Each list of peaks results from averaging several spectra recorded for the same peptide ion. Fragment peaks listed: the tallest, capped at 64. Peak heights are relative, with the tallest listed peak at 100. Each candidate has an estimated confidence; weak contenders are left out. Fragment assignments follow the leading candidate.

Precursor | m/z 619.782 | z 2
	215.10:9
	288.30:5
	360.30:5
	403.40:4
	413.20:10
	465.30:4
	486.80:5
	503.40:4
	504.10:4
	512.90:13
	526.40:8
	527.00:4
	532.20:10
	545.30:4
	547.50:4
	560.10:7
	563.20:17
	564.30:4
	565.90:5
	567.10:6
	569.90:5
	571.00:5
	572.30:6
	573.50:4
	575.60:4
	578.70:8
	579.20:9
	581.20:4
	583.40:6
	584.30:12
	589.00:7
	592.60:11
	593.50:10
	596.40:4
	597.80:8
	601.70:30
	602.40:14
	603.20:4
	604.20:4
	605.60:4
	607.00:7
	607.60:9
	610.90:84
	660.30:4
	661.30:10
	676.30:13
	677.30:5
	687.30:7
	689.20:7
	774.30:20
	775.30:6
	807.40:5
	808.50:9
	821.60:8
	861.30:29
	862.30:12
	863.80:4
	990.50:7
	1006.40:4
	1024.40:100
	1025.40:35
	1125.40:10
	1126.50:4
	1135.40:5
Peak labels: 572.30: y4+ | 687.30: y5+ +D | 774.30: y6+ +S | 861.30: y7+ +S | 1024.40: y8+ +Y | 512.90: y8++ | 1125.40: y9+ +T | 563.20: y9++ | 215.10: b2+ +IT | 465.30: b4+ +YS | 1006.40: y8-H2O+ | 360.30: b3-H2O+ | 610.90: prec-H2O++ | 775.30: y6+ iso1 | 862.30: y7+ iso1 | 1025.40: y8+ iso1 | 1126.50: y9+ iso1
Rank 1: ITYSSDYFDK
Conf.: confident
Alternative assignments: -
Elemental formula: C57H79N11O20
Explained intensity: 52%
Protein's organism: Schizosaccharomyces pombe
Order taken from the database: Y7-K10

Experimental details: Sample origin: Schizosaccharomyces pombe. Fragmentation method: CID. Low-resolution MS/MS; allow 0.5 m/z on fragment masses.